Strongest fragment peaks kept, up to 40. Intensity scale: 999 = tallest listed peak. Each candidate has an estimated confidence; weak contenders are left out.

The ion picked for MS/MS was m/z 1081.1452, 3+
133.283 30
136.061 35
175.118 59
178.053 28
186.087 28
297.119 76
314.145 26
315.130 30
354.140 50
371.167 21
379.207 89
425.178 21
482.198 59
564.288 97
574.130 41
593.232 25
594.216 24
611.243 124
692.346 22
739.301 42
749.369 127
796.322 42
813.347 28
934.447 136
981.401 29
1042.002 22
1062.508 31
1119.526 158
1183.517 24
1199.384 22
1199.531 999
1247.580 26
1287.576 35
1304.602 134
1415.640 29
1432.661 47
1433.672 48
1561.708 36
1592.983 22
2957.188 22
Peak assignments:
- 1119.526: y11
- 934.447: y9
- 1304.602: y13
- 749.369: y7
- 564.288: y5
- 379.207: y3
- 297.119: internal GQE-18
- 175.118: y1
- 1433.672: y14 M+1
- 1432.661: y14
- 1561.708: y15
- 1287.576: y13-17
- 1062.508: y10
- 315.130: internal GQE
- 1415.640: y14-17
- 314.145: internal QGQ
- 1247.580: y12
- 692.346: y6
- 371.167: internal GQGQ
ID: AETFMDSPVFGQGQGQEQGQGQGQGQGQGFR
Assignment confidence: 90%
PTMs: none
Precursor error: -4.4 ppm
Cleavages seen: 12 of 30
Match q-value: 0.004
Cleavage: one end was not made by the enzyme
Stretches of unproven order: A1-Q16, G23-Q24, G27-Q28, G29-F30

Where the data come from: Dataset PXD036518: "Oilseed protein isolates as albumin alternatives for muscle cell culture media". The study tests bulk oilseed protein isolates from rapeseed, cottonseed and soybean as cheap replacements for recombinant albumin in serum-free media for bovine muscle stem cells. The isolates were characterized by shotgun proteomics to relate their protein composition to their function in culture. Conditions of this sample: organism: Brassica napus; material: rapeseed protein isolate; extract: alkaline extraction, acid precipitation, soluble at pH 7.2, ultrafiltration 3 kDa. Enzyme: trypsin. How were the spectra acquired? On Orbitrap Exploris 480, using HCD.